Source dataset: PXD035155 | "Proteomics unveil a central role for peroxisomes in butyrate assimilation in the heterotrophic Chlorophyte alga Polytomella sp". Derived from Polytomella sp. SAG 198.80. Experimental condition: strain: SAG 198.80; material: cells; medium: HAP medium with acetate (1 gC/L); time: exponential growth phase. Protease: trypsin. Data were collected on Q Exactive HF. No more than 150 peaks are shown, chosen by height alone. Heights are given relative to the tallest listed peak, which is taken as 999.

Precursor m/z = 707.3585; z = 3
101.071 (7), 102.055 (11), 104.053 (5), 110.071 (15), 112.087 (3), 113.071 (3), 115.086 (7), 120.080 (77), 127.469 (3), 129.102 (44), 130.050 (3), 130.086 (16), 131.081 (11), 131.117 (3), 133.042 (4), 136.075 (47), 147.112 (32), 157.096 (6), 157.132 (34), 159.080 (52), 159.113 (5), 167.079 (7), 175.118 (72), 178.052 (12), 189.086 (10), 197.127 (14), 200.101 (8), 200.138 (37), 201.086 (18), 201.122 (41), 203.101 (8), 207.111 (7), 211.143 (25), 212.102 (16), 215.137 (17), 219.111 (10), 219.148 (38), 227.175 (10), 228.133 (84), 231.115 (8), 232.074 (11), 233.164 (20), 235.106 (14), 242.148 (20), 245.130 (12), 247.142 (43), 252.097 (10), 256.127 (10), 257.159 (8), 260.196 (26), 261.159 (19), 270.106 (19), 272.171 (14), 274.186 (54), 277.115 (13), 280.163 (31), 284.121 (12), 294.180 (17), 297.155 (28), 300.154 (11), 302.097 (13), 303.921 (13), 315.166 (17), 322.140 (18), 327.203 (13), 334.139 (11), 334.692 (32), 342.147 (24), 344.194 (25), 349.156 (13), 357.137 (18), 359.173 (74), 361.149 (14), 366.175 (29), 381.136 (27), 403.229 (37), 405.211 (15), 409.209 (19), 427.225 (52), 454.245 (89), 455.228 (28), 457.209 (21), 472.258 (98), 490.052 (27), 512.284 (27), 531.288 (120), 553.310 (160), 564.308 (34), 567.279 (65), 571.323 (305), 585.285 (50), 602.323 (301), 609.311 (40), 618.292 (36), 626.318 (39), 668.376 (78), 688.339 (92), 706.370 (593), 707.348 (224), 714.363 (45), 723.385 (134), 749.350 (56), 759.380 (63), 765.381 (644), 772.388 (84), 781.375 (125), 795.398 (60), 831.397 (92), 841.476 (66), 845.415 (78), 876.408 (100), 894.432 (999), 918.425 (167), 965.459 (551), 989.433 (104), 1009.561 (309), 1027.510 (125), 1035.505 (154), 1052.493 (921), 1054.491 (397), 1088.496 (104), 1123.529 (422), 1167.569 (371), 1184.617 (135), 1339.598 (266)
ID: QVMIVPISEASAEYAQEVR
Match confidence: 0.99
PTMs: none | Matched intensity: 54% | Bonds covered: 16 of 18 | From protein: threonine--tRNA ligase (PPAR00522_LOCUS19218, A0A7S0VMW3) | Position in protein: 609-627
Fragment annotation: 175.118 is y1 | 274.186 is y2 | 403.229 is y3 | 531.288 is y4 | 602.323 is y5 | 765.381 is y6 | 894.432 is y7 | 965.459 is y8 | 1052.493 is y9 | 1123.529 is y10 | 1339.598 is y12 | 228.133 is b2 | 359.173 is b3 | 472.258 is b4 | 571.323 is b5 | 668.376 is b6 | 257.159 is y2-17 | 876.408 is y7-18 | 342.147 is b3-17 | 454.245 is b4-18 | 455.228 is b4-17 | 553.310 is b5-18 | 101.071 is a1 | 200.138 is a2 | 197.127 is internal VP | 200.101 is internal AQ | 201.086 is internal EA | 201.122 is internal IS | 207.111 is internal YA-28 | 211.143 is internal PI | 231.115 is internal VM | 235.106 is internal YA | 245.130 is internal MI | 585.285 is internal PISEAS | 102.055 is imm E | 104.053 is imm M | 112.087 is imm R-17 | 136.075 is imm Y